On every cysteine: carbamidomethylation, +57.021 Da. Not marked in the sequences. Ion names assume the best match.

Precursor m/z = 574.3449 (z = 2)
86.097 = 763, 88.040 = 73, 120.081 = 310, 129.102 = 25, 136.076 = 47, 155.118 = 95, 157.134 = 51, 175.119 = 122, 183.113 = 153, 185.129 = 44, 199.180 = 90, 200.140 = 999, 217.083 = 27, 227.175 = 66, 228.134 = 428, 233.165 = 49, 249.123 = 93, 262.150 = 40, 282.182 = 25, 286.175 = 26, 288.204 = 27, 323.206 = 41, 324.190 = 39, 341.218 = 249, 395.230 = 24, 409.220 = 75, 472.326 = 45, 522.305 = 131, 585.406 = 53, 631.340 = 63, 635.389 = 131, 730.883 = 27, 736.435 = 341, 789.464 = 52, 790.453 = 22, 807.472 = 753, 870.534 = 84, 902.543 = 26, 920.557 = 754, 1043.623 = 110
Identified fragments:
ion	m/z
a2+	200.140
imm(L/I)	86.097
y8+	920.557
y7+	807.472
b2+	228.134
y6+	736.435
imm(F)	120.081
b3+	341.218
y5+	635.389
y4+	522.305
y1+	175.119
LL-CO internal	199.180
y3+	409.220
LL internal	227.175
y7-H2O+	789.464
LA-CO internal	157.134
LA internal	185.129
b3-H2O+	323.206
y2+	262.150
b3-NH3+	324.190
y8-H2O+	902.543
LAT internal	286.175
b4-NH3+	395.230
y7-NH3+	790.453
Best candidate: NLLATLLFSR, 99%
Formula: C53H90N14O14 | Calculated mass: 1146.6761 Da | Explained intensity: 85% | Bond coverage: 8 of 9 | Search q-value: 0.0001 | Precursor neutral mass: 1146.675 Da

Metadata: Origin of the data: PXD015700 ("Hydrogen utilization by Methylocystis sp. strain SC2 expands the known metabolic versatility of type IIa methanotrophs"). Sample: Methylocystis hydrogenophila. Conditions of this sample: strain: SC2; material: cells. enzyme=trypsin. The mass spectrometer used for acquisition was Q Exactive.